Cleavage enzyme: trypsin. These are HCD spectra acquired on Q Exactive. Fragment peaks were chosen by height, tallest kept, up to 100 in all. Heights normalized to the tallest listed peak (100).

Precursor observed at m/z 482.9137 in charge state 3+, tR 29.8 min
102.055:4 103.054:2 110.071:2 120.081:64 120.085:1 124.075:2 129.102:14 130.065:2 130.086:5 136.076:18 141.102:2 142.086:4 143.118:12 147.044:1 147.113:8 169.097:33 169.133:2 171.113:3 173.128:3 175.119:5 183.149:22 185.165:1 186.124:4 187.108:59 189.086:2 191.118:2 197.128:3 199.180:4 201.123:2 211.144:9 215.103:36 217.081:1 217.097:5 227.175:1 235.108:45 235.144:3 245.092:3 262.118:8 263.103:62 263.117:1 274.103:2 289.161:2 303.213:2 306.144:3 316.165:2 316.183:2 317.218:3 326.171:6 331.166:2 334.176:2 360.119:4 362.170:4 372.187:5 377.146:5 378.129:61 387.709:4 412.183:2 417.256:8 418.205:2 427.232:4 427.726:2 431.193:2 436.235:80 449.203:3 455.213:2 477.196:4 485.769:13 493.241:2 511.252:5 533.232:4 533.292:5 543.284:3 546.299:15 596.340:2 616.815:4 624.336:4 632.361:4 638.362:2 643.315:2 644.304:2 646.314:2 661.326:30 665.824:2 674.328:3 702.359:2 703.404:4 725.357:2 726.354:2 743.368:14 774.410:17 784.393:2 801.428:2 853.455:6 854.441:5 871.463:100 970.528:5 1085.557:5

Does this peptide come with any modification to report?
Yes, the peptide bears deamidation on N4.

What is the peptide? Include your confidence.
1. VDFN[+0.9840]VPLDENRK: confident, 99%

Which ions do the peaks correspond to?
m/z 102.06: imm(E)
m/z 120.08: imm(F)
m/z 129.10: y1-H2O
m/z 130.09: y1-NH3
m/z 147.11: y1
m/z 169.13: VP-CO internal
m/z 183.15: PL-CO internal
m/z 187.11: a2
m/z 197.13: VP internal
m/z 211.14: PL internal
m/z 215.10: b2
m/z 235.11: DF-CO internal
m/z 263.10: DF internal
m/z 303.21: y2
m/z 326.17: PLD internal
m/z 331.17: y5(2+)
m/z 334.18: a3
m/z 362.17: b3
m/z 378.13: DFN[+0.9840] internal
m/z 387.71: y6(2+)
m/z 417.26: y3
m/z 427.23: y7-H2O(2+)
m/z 427.73: y7-NH3(2+)
m/z 436.24: y7(2+)
m/z 449.20: a4
m/z 455.21: PLDE internal
m/z 477.20: b4
m/z 485.77: y8(2+)
m/z 543.28: y9(2+)
m/z 546.30: y4
m/z 616.82: y10(2+)
m/z 643.32: y5-H2O
m/z 644.30: y5-NH3
m/z 661.33: y5
m/z 674.33: y11(2+)
m/z 725.36: PLDENR internal
m/z 774.41: y6
m/z 853.46: y7-H2O
m/z 854.44: y7-NH3
m/z 871.46: y7
m/z 970.53: y8
m/z 1085.56: y9

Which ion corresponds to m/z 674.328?
mz=674.328; ion=y11(2+); description=the last 11 residues (DFNVPLDENRK), charge 2+

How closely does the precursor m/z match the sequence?
The computed m/z is 482.9123; the error is therefore +2.9 ppm.

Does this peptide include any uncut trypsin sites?
Missed after R11; count 1.

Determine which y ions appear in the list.
y1, y2, y3, y4, y5, y6, y7, y8, y9, y10 and y11.